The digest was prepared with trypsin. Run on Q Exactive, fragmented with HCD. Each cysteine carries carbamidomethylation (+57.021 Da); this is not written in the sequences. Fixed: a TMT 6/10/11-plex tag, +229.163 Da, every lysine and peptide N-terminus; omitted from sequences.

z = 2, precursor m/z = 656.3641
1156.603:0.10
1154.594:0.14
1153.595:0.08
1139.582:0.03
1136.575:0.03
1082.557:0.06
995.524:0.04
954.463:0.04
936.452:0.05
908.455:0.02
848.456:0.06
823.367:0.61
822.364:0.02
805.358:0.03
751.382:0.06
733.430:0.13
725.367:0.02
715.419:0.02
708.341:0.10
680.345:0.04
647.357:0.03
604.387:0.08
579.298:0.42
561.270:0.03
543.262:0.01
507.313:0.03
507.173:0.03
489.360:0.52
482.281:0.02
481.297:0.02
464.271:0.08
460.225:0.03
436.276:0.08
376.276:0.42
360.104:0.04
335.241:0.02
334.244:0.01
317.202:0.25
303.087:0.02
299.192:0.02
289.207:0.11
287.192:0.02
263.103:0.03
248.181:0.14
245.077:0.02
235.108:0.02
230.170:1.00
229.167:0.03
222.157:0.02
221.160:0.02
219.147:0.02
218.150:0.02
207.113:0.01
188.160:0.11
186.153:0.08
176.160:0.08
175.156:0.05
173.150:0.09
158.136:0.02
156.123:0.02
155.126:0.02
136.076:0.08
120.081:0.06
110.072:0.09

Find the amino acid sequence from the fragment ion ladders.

Neutral precursor mass: 1310.714 Da, from m/z 656.3641 at charge 2+.

From the C-terminus, the y series, with water plus one proton (19.018) as its origin:
y1 376.276: +357.258 = K(+229.16)
y2 489.360: +113.084 = L/I
y3 604.387: +115.027 = D
y4 733.430: +129.043 = E
y5 848.456: +115.026 = D
y6 995.524: +147.068 = F
Taking the last y ion from MH+ leaves 316.20 = S with the terminal +229.16

b ions: N-terminus first, starting mass one proton (1.007):
b1 317.202: +316.195 = S with the terminal +229.16
b2 464.271: +147.069 = F
b3 579.298: +115.027 = D
b4 708.341: +129.043 = E
b5 823.367: +115.026 = D
b6 936.452: +113.085 = L/I
Remaining mass between the last b ion and MH+ - H2O: 357.26 = K(+229.16)

The peptide SFDEDIK is the match, with a theoretical mass of 1310.712 Da. Caveat: nothing in these steps tells L from I.

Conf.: 99%
Matched peaks: 376.276 is y1 +K | 489.360 is y2 +I | 604.387 is y3 +D | 733.430 is y4 +E | 848.456 is y5 +D | 995.524 is y6 +F | 317.202 is b1 +S | 464.271 is b2 +F | 579.298 is b3 +D | 708.341 is b4 +E | 823.367 is b5 +D | 936.452 is b6 +I | 715.419 is y4-H2O | 805.358 is b5-H2O | 289.207 is a1 | 436.276 is a2 | 680.345 is a4 | 908.455 is a6 | 647.357 is precursor-H2O(2+) | 235.108 is int FD-CO | 245.077 is int DE | 263.103 is int FD | 360.104 is int DED | 507.173 is int FDED | 120.081 is Imm-F | 230.170 is cleaved tag